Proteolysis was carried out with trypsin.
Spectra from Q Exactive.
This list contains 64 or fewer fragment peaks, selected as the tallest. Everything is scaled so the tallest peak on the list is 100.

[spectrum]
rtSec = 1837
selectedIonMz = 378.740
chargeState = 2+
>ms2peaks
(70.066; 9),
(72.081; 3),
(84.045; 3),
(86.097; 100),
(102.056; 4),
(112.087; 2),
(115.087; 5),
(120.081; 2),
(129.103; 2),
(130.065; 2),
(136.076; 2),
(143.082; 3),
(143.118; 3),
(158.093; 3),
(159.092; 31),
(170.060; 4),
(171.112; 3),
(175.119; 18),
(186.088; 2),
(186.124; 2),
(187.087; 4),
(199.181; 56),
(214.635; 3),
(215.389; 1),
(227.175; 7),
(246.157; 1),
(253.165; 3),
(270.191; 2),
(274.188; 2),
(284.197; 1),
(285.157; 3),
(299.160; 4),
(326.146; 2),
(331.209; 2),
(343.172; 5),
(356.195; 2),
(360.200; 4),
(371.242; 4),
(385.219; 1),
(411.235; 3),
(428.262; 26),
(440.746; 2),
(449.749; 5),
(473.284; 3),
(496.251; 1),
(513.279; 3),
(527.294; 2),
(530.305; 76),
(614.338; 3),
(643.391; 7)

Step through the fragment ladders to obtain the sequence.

With m/z 378.740 and charge 2+, the precursor has a neutral mass of 755.465 Da.

y-ion ladder, read starting at the C-terminus, from H2O plus a proton (19.018):
y1 175.119: +156.101 = R
y2 246.157: +71.038 = A
y3 360.200: +114.043 = N
y4 473.284: +113.084 = L/I
y5 530.305: +57.021 = G
y6 643.391: +113.086 = L/I
Gap between the last y ion and the whole peptide (MH+): 113.08 = L/I

Reading from the N-terminal end, the b series starts at a proton (1.007):
b2 227.175: +226.168 = maybe L/I + L/I
b3 284.197: +57.022 = G

LIGINAR is the matched peptide, and its calculated mass is 755.465 Da. The steps do not tell L from I, so the letters chosen there are not shown by the ladders.

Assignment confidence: firm
What each peak is: 86.097 = immonium L/I; 112.087 = immonium R-17; 143.118 = int. IG-28; 158.093 = y1-17; 171.112 = int. IG; 175.119 = y1; 186.088 = int. NA; 199.181 = a2; 227.175 = b2; 246.157 = y2; 284.197 = b3; 285.157 = int. GIN; 343.172 = y3-17; 356.195 = int. GINA; 360.200 = y3; 473.284 = y4; 513.279 = y5-17; 530.305 = y5; 643.391 = y6